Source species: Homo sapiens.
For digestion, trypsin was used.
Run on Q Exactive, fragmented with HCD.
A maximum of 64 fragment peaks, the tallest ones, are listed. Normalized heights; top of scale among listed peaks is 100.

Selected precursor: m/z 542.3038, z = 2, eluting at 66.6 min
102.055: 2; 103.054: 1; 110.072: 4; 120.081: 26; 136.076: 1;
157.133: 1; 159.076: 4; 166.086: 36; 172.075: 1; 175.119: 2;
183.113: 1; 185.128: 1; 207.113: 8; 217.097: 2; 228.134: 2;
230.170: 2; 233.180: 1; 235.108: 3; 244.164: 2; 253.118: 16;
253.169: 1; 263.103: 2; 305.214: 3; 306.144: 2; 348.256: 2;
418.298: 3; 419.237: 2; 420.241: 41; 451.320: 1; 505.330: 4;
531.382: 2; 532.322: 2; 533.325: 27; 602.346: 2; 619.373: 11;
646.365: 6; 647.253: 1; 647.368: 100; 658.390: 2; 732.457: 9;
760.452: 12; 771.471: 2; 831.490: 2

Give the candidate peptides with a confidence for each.
#1 (+304.21)-DINLASF | confident

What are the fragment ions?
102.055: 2 none; 103.054: 1 none; 110.072: 4 none; 120.081: 26 imm F; 136.076: 1 none;
157.133: 1 int(LA-CO); 159.076: 4 int(AS); 166.086: 36 y1; 172.075: 1 none; 175.119: 2 none;
183.113: 1 none; 185.128: 1 int(LA); 207.113: 8 none; 217.097: 2 none; 228.134: 2 int(IN);
230.170: 2 none; 233.180: 1 none; 235.108: 3 y2-H2O; 244.164: 2 none; 253.118: 16 y2;
253.169: 1 none; 263.103: 2 none; 305.214: 3 intact tag; 306.144: 2 y3-H2O; 348.256: 2 none;
418.298: 3 none; 419.237: 2 none; 420.241: 41 b1; 451.320: 1 none; 505.330: 4 a2;
531.382: 2 none; 532.322: 2 none; 533.325: 27 b2; 602.346: 2 none; 619.373: 11 a3;
646.365: 6 none; 647.253: 1 none; 647.368: 100 b3; 658.390: 2 none; 732.457: 9 a4;
760.452: 12 b4; 771.471: 2 none; 831.490: 2 b5

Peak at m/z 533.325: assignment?
The ion b2 gives the peak at m/z 533.325; it corresponds to the first 2 residues (DI), charge 1+.